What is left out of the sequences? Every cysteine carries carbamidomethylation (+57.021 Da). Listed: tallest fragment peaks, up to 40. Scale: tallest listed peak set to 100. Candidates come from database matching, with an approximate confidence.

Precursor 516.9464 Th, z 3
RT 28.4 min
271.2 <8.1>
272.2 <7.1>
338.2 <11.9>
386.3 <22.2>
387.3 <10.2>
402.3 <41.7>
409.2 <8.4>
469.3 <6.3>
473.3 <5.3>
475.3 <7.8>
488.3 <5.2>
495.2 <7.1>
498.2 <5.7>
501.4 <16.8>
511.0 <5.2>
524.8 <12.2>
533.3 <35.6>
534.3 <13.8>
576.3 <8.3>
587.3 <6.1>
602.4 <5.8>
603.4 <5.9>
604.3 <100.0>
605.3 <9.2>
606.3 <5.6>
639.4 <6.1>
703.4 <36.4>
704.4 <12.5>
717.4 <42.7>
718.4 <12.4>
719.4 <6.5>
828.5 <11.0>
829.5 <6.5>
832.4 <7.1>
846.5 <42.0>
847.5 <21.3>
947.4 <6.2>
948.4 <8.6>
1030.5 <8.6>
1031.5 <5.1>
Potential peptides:
1. KSLGM(ox)AVEDTVAAKL	confident, 99%
PTMs: oxidation on M5 | Calculated monoisotopic mass: 1547.8229 Da | Explained intensity: 79% | Protein: Ketimine reductase mu-crystallin (CRYM, Q14894) | Residues: 291-305 | Residues the ladder does not order: K1-G4, A12-L15
Interpreted peaks: b6 604.3 | y7 717.4 | y8 846.5 | y4 402.3 | b7 703.4 | b5 533.3 | b4 386.3 | y8 isotope 847.5 | y5 501.4 | b5 isotope 534.3 | b7 isotope 704.4 | y7 isotope 718.4 | b10 2+ 524.8 | y8-H2O 828.5 | b6 isotope 605.3 | b10-H2O 1030.5 | a6 576.3 | b8 832.4 | b9 947.4 | b6-NH3 587.3 | y6 602.4 | precursor-H2O 3+ 511.0

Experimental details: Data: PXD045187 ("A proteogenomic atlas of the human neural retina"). organism=Homo sapiens. Conditions of this sample: material: neural retina; clinical group: healthy (no visual impairment). Digestion: chymotrypsin. Spectra were acquired on timsTOF Pro 2. The fragment scans are low resolution (about ±0.5 m/z).